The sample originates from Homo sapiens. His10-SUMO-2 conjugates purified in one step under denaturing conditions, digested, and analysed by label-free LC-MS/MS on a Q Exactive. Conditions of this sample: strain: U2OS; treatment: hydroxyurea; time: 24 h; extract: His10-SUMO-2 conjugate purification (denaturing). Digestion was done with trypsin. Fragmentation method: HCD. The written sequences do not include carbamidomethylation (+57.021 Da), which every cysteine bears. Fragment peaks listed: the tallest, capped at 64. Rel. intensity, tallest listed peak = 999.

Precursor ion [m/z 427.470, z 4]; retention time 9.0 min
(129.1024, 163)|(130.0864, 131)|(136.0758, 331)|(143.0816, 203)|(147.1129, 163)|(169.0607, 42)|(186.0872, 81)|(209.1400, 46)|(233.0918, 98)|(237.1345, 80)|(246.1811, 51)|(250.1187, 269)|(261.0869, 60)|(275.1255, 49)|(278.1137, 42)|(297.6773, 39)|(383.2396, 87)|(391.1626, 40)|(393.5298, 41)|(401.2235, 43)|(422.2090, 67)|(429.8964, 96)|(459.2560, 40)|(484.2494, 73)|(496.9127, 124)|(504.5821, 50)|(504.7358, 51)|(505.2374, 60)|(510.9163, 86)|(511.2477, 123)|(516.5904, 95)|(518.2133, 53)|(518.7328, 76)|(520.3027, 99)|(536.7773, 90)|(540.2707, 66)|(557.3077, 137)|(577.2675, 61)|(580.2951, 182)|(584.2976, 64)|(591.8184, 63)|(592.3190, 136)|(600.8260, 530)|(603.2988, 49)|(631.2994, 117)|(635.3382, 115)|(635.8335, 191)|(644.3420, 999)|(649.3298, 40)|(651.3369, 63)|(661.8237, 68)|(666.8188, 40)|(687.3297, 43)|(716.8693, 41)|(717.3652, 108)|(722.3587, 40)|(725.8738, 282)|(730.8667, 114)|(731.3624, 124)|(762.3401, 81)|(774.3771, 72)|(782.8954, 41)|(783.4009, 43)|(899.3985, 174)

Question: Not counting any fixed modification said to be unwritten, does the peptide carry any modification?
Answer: No, there is none to report.

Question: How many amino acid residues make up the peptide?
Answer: 15 residues long.

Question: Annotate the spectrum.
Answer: y_1-H2O at 129.1024; y_1-NH3 at 130.0864; imm. Y at 136.0758; b_2 at 143.0816; y_1 at 147.1129; internal AN at 186.0872; internal HV-CO at 209.1400; internal HV at 237.1345; y_2 at 246.1811; internal NY-CO at 250.1187; internal NY at 278.1137; y_3 at 383.2396; y_11+++ at 429.8964; y_12+++ at 484.2494; y_9++ at 557.3077; y_10-H2O++ at 591.8184; y_10-NH3++ at 592.3190; y_10++ at 600.8260; y_11-H2O++ at 635.3382; y_11-NH3++ at 635.8335; y_11++ at 644.3420; y_12-H2O++ at 716.8693; y_12-NH3++ at 717.3652; y_12++ at 725.8738; y_13-NH3++ at 774.3771; y_13++ at 782.8954; y_13++ isotope at 783.4009

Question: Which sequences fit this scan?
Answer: AANYSSTSTRREHVK (0.99)